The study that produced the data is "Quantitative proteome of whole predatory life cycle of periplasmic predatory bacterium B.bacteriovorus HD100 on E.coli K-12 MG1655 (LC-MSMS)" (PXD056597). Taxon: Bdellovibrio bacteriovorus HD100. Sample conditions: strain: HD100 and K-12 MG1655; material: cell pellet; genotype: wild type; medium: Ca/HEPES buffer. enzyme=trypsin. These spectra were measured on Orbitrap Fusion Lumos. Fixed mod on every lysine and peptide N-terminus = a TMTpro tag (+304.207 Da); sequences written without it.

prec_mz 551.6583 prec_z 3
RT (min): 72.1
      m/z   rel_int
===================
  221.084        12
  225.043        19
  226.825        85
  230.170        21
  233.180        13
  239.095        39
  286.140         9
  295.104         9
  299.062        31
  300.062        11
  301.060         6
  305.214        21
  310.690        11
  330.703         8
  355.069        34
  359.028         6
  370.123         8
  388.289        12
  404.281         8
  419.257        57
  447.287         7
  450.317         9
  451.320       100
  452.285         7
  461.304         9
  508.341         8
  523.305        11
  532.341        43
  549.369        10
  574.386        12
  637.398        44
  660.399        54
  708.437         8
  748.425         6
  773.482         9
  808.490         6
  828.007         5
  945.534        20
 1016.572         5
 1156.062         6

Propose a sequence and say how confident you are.
NLQLGDAWK
Confidence in the match: 99%

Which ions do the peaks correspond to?
286.140,internal-LGD
305.214,tag ion
310.690,y2-NH3++
419.257,b1+
451.320,y1+
532.341,b2+
637.398,y2+
660.399,b3+
708.437,y3+
773.482,b4+
945.534,b6+
1016.572,b7+

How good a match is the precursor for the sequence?
Against the calculated m/z of 551.6587, the error is -0.7 ppm.

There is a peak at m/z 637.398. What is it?
m/z 637.398 is y2+: the last 2 residues (WK), charge 1+.

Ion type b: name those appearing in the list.
b1, b2, b3, b4, b6 and b7.

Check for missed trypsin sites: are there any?
No missed sites.